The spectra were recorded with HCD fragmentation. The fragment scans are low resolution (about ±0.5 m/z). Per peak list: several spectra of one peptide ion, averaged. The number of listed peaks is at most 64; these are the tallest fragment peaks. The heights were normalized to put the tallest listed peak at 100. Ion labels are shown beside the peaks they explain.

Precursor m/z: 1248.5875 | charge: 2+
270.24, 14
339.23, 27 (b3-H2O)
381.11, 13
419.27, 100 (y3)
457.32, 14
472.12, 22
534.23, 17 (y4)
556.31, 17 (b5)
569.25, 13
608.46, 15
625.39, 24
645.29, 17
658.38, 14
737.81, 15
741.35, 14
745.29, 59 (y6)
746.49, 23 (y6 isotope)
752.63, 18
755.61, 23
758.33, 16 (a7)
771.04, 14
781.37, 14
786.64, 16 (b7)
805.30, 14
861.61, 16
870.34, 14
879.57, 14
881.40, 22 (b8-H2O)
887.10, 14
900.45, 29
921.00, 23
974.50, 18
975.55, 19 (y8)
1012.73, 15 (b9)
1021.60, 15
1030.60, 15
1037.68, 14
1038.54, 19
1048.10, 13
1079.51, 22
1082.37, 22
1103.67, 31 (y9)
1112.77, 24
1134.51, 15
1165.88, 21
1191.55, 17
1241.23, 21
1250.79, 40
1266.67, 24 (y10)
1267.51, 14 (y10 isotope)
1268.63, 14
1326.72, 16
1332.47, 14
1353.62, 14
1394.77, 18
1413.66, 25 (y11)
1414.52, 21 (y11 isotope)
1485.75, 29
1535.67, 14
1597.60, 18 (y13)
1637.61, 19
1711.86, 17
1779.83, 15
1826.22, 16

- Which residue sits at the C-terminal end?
  Arginine, symbol R.

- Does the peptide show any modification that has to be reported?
  No reportable modification.

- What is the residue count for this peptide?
  Residues: 21.

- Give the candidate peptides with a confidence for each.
  DKLAQDDLLAFYQDDPNDPFR (prob. 0.99)

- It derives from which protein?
  Lipoprotein NlpI (nlpI, P0AFB1), residues 146 to 166.

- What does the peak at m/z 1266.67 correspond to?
  m/z 1266.67 is y10: the last 10 residues (YQDDPNDPFR), charge 1+.

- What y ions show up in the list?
  y3, y4, y6, y8, y9, y10, y11 and y13.

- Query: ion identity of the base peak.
  Peak at m/z 419.27, assigned y3: the last 3 residues (PFR), charge 1+.